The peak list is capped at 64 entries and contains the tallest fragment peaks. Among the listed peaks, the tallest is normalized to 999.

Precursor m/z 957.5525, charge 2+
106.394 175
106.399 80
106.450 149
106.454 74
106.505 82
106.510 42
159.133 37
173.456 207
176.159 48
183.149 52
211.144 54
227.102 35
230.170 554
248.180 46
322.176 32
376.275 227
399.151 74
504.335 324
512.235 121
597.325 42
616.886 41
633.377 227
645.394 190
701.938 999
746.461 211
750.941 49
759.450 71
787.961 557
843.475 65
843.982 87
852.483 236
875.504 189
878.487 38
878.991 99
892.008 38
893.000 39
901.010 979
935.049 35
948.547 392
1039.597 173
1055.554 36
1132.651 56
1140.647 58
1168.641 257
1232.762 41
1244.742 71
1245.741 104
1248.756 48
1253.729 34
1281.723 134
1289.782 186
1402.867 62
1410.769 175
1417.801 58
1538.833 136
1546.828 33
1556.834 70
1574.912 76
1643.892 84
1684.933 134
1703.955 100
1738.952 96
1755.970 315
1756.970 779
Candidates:
1. LPEGDLGK[+229.1629]EIEQK[+229.1629]: 99%
PTMs: a TMT 6/10/11-plex tag on K8 and a TMT 6/10/11-plex tag on K13
Formula: C79[13C]8H146N18[15N]2O27
Error: +1.5 ppm
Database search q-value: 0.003
Neutral mass: 1913.090 Da
Assigned peaks: y8++ (701.938) | y12++ (901.010) | y10++ (787.961) | whole tag (230.170) | parent-H2O++ (948.547) | y2 (504.335) | b9 (1168.641) | y11++ (852.483) | y1 (376.275) | y3 (633.377) | y4 (746.461) | y7++ (645.394) | y5 (875.504) | y7 (1289.782) | b11 (1410.769) | b8 (1039.597) | b12 (1538.833) | b10 (1281.723) | b5 (512.235) | y11 (1703.955) | y11-H2O++ iso1 (843.982) | y10 (1574.912) | int. PEGD (399.151) | y9++ (759.450) | y11-H2O++ (843.475) | y8 (1402.867) | a9 (1140.647) | b2 (211.144) | a2 (183.149) | y9-NH3++ (750.941) | y6++ (616.886) | y6 (1232.762) | y12-H2O++ (892.008) | int. PE (227.102) | a10 (1253.729) | b3-H2O (322.176)

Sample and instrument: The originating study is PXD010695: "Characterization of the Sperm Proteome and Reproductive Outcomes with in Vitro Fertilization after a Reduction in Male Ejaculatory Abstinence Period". Biological source: Homo sapiens. Conditions of this sample: material: sperm from semen; clinical group: normal. Enzyme: trypsin. The peptide ions were fragmented by HCD; the mass spectrometer was Orbitrap Fusion.